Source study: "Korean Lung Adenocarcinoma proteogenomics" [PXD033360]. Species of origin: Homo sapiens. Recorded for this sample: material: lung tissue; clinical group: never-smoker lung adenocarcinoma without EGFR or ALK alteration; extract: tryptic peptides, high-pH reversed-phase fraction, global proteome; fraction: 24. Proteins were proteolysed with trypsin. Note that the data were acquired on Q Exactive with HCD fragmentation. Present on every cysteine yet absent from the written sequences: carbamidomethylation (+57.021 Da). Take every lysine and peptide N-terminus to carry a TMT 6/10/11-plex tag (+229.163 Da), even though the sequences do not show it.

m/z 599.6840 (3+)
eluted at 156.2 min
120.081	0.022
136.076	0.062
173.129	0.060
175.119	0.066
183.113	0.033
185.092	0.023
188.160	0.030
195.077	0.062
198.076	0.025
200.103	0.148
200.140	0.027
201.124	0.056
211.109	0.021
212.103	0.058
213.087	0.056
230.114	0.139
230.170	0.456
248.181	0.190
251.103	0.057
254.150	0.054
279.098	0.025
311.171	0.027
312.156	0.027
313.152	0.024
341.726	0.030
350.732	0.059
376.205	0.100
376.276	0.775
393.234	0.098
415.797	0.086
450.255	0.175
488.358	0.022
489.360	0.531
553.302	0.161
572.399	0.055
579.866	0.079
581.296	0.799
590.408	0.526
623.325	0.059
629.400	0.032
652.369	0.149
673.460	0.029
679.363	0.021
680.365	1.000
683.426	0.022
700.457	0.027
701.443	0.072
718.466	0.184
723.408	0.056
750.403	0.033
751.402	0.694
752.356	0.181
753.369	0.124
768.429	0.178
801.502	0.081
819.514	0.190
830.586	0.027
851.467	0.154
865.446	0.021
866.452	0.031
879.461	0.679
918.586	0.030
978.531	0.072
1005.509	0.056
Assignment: YGMVAQVTQTLK (confidence 99%)
PTMs: only the fixed ones; Theoretical neutral mass: 1796.0272 Da; Intensity explained: 80%; Cleavages seen: 11 of 11; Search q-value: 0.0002; Species: Homo sapiens; Measured neutral mass: 1796.030 Da; Order not shown by the fragments: none
Matched peaks:
Y immonium	136.076
int(VT-CO)	173.129
int(VT-H2O)	183.113
int(AQ)	200.103
int(VT)	201.124
int(TQ-H2O)	212.103
int(TQ)	230.114
cleaved tag	230.170
y4-H2O++	350.732
y1	376.276
b1	393.234
b2	450.255
y2	489.360
a3	553.302
y3-H2O	572.399
b3	581.296
y3	590.408
a4	652.369
b4	680.365
y4-H2O	700.457
y4-NH3	701.443
y4	718.466
a5	723.408
b5	751.402
y5-H2O	801.502
y5	819.514
a6	851.467
b6	879.461
y6	918.586
b7	978.531